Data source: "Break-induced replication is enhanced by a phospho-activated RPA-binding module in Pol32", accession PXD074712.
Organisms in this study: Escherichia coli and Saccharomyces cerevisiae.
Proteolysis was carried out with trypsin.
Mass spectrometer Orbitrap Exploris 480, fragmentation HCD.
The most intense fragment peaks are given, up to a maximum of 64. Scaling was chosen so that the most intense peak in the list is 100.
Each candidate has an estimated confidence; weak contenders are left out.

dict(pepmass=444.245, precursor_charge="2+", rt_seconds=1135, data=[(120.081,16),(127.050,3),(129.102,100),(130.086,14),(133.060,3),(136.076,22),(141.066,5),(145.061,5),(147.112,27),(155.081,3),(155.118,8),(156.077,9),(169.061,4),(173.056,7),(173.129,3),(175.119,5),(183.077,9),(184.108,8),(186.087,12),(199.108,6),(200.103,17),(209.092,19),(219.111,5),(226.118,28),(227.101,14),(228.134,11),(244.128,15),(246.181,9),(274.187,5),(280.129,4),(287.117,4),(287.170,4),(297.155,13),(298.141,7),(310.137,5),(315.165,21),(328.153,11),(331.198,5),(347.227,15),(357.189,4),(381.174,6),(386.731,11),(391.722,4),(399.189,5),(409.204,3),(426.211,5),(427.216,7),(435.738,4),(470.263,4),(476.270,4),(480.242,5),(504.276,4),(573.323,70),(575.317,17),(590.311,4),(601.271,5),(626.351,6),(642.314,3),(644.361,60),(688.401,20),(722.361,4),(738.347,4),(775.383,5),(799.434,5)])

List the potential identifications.
DKAPETVK, very strong

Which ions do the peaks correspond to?
129.102 y1-H2O
130.086 y1-NH3
147.112 y1
226.118 b2-H2O
227.101 b2-NH3
244.128 b2
246.181 y2
287.170 y5²⁺
297.155 b3-H2O
298.141 b3-NH3
310.137 internal PET-H2O
315.165 b3
328.153 internal PET
347.227 y3
386.731 y7²⁺
399.189 internal APET
427.216 internal PETV
435.738 p-NH3²⁺
476.270 y4
573.323 y5
626.351 y6-H2O
642.314 b6
644.361 y6

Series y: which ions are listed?
y1, y2, y3, y4, y5, y6 and y7.

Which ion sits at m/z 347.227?
mz=347.227; ion=y3; description=the last 3 residues (TVK), charge 1+